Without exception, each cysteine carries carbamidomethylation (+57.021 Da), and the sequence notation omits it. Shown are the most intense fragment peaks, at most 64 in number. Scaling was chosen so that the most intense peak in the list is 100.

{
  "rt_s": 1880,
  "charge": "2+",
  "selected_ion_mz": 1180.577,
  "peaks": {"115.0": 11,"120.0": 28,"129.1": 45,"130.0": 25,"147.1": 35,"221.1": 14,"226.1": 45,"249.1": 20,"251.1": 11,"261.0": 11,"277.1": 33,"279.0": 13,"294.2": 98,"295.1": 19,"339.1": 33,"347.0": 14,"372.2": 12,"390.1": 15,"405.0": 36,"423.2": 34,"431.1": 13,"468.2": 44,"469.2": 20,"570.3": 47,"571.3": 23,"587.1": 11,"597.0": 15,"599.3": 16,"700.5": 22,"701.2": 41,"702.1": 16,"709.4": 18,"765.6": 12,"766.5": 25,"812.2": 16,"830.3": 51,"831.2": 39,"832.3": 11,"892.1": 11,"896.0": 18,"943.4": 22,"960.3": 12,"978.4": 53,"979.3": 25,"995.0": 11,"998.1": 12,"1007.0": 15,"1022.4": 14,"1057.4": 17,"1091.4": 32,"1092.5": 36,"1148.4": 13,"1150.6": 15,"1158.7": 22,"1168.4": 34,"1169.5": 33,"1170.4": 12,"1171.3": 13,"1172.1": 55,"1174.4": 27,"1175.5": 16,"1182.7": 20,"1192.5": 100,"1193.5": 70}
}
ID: TFLSEREDLTPQIEMFEFK
Confidence: 99%
Chemical formula: C107H162N24O34S
Calculated monoisotopic mass: 2359.1406 Da
Bond coverage: 12 of 18
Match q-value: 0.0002
Protein: Integrator complex subunit 1 (IntS1, Q9W1C5)
Location: 495-513
Taxon: Drosophila melanogaster
Observed mass: 2359.139 Da
Stretches of unproven order: T1-F2, L3-E5, R6-D8, P11-Q12
Annotated peaks: y1 147.1, y2 294.2, y3 423.2, y4 570.3, y5 701.2, y6 830.3, y7 943.4, y9 1168.4, y14++ 892.1, b2 249.1, b8 978.4, b9 1091.4, b10 1192.5, b10++ 597.0, b12++ 709.4, b15++ 896.0, y1-H2O 129.1, y2-NH3 277.1, b4-H2O 431.1, b8-H2O 960.3, b10-H2O 1174.4, a2 221.1, immonium F 120.0, y4 M+1 571.3, y5 M+1 702.1, b8 M+1 979.3, b10 M+1 1193.5

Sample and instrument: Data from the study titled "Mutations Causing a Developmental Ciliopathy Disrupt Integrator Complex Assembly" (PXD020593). Organisms in this study: Drosophila melanogaster and Homo sapiens. Proteins were proteolysed with trypsin. Instrument: Orbitrap Fusion. Low-resolution MS/MS; allow 0.5 m/z on fragment masses.